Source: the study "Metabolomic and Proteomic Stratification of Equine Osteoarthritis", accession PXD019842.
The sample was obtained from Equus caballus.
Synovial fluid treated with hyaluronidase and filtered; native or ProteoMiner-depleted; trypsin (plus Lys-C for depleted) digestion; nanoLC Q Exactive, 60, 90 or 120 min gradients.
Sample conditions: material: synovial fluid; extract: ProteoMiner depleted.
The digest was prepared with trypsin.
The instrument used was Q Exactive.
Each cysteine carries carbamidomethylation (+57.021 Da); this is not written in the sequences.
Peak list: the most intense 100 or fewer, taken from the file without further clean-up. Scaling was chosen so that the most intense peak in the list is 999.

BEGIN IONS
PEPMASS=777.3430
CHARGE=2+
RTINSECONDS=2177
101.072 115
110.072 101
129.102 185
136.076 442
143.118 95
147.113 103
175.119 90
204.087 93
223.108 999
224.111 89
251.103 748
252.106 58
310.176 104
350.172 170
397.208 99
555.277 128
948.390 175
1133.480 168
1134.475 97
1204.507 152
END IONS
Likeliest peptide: SYVAGQYDDSASYK (secure)
Mods: none; Calculated mass: 1552.6682 Da; Error: +2.1 ppm; Bond coverage: 8 of 13; Order taken from the database: S1-Y2, G5-Q6, Y7-D9, S10-A11
Fragment ions: 147.113 y1, 310.176 y2, 397.208 y3, 555.277 y5, 948.390 y8, 1133.480 y10, 1204.507 y11, 251.103 b2, 350.172 b3, 129.102 y1-18, 223.108 a2, 101.072 Q immonium, 136.076 Y immonium, 224.111 a2 M+1, 252.106 b2 M+1, 1134.475 y10 M+1